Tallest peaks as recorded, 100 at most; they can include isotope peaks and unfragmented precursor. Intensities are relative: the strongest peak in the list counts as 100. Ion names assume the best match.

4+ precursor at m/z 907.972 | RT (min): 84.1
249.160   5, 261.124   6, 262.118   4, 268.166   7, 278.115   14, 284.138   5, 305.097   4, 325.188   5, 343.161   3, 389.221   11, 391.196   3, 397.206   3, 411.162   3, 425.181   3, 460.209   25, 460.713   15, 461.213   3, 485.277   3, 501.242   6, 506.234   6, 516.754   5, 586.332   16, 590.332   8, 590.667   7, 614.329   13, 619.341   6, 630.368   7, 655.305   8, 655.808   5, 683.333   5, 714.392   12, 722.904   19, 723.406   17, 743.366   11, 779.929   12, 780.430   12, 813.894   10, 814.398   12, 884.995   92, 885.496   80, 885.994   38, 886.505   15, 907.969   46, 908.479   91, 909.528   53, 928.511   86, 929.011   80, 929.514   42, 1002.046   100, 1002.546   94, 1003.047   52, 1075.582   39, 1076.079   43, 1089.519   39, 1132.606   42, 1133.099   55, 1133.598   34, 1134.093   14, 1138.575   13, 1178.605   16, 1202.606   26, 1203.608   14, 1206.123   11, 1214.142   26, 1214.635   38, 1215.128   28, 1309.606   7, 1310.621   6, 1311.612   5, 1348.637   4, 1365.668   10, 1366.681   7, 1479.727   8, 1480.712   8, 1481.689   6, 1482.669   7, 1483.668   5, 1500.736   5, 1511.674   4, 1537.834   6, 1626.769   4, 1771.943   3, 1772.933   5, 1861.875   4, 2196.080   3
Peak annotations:
  501.242 y5
  614.329 y6 +I
  743.366 y7 +E
  722.904 y13++
  779.929 y14++ +N
  884.995 y16++ +PL
  590.332 y16+++
  928.511 y17++ +S
  619.341 y17+++
  1002.046 y18++ +F
  1075.582 y19++ +F
  1132.606 y20++ +N
  1214.142 y21++ +Y
  268.166 b3 +GLP
  630.368 b6 +YKA
  1089.519 b10
  1202.606 b11 +I
  1365.668 b12 +Y
  683.333 b12++
  1479.727 b13 +N
  1626.769 b14 +F
  813.894 b14++
  714.392 b7-NH3
  1348.637 b12-NH3
  907.969 precursor++++
  261.124 internal PY
  262.118 internal NF
  278.115 internal YN
  325.188 internal PLN
  343.161 internal NDI
  389.221 internal PYK
  391.196 internal IYN
  397.206 internal EIGP
  425.181 internal YNF
  590.667 y16+++ isotope
  723.406 y13++ isotope
  780.430 y14++ isotope
  814.398 b14++ isotope
  885.496 y16++ isotope
  885.994 y16++ 2nd isotope
  929.011 y17++ isotope
  929.514 y17++ 2nd isotope
  1002.546 y18++ isotope
  1003.047 y18++ 2nd isotope
  1076.079 y19++ isotope
  1133.099 y20++ isotope
  1133.598 y20++ 2nd isotope
  1134.093 y20++ 3rd isotope
  1203.608 b11 isotope
  1214.635 y21++ isotope
  1215.128 y21++ 2nd isotope
  1366.681 b12 isotope
Suggested sequence: GLPYKATENDIYNFFSPLNPVRVHIEIGPDGR - 90%
Modifications: none
Matched intensity: 78%
Bond coverage: 14 of 31
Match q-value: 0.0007
Source protein: Heterogeneous nuclear ribonucleoprotein F (Hnrnpf, Q9Z2X1)
Species: Mus musculus
Precursor neutral mass: 3627.859 Da
Order not shown by the fragments: G1-P3, Y4-A6, T7-D10, P17-L18, P20-I25, G28-R32

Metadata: The analysed material came from Mus musculus. Sample details: material: nuclear extract; extract: GFP-trap immunoprecipitate. Digestion protease: trypsin. Acquired on Q Exactive HF-X with HCD.